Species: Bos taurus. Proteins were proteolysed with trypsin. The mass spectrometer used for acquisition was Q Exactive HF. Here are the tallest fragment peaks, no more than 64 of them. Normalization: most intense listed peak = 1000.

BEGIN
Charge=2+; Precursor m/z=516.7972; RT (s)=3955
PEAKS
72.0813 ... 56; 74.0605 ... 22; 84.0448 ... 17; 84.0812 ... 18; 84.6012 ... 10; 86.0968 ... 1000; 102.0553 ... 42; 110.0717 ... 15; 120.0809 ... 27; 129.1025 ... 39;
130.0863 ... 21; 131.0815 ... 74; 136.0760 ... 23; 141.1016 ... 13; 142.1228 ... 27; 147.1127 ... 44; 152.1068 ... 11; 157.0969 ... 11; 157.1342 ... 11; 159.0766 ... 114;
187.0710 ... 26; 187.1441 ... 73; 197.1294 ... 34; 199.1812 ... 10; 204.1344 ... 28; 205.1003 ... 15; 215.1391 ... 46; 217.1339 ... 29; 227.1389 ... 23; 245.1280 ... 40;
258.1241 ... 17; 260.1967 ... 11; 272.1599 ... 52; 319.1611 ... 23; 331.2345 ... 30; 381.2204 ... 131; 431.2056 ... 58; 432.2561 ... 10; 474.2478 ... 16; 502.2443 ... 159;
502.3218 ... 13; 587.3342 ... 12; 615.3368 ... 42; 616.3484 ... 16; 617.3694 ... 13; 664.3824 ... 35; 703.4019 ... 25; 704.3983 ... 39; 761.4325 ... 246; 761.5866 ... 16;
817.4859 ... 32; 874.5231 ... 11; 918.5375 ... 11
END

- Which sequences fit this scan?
  1) SAIPFWAIK (confident)

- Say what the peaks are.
  84.0812 = imm K-NH3 | 86.0968 = imm L/I | 120.0809 = imm F | 129.1025 = y1-H2O | 130.0863 = y1-NH3 | 131.0815 = a2 | 147.1127 = y1 | 159.0766 = b2 | 217.1339 = int. PF-CO | 245.1280 = int. PF | 258.1241 = int. WA | 260.1967 = y2 | 272.1599 = b3 | 331.2345 = y3 | 381.2204 = y6++ | 431.2056 = int. PFW | 502.2443 = int. PFWA | 664.3824 = y5 | 761.4325 = y6 | 874.5231 = y7

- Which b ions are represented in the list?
  b2 and b3.

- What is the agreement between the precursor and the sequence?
  That is an error of -0.5 ppm, since the calculated m/z is 516.7975.

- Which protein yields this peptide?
  Cathepsin F (CTSF, Q0VCU3), residues 418 to 426.

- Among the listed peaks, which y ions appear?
  y1, y2, y3, y5, y6 and y7.